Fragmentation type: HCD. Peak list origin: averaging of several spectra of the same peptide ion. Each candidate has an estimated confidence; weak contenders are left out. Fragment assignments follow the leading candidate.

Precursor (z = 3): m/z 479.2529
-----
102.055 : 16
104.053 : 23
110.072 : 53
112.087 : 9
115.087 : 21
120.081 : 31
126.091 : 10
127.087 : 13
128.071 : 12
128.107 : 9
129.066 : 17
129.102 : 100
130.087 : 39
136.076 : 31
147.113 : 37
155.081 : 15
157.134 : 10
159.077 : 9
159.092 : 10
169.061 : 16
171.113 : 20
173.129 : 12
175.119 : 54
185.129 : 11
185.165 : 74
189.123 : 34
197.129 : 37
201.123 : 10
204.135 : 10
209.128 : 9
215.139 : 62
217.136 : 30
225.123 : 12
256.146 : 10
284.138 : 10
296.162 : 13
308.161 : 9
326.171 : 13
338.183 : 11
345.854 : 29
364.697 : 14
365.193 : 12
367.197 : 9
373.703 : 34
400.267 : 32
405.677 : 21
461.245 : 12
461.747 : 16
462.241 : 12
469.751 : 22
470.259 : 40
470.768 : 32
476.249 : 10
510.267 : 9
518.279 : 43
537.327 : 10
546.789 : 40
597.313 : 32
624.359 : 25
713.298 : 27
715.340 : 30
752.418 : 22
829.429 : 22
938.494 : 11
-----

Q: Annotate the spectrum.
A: 175.119: y1, 400.267: y3, 537.327: y4, 624.359: y5, 752.418: y6, 938.494: y7, 469.751: y7++, 518.279: y8++, 546.789: y9++, 597.313: y10++, 225.123: b2-H2O, 326.171: b3-H2O, 102.055: a1, 215.139: a2, 110.072: immonium H, 112.087: immonium R-NH3, 159.092: immonium W

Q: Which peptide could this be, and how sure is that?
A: EITGPWQSHPKR (secure)

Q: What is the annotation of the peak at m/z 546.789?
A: Assignment for m/z 546.789: y9++, i.e. the last 9 residues (GPWQSHPKR), charge 2+.

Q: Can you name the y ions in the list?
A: y1, y3, y4, y5, y6, y7, y8, y9 and y10.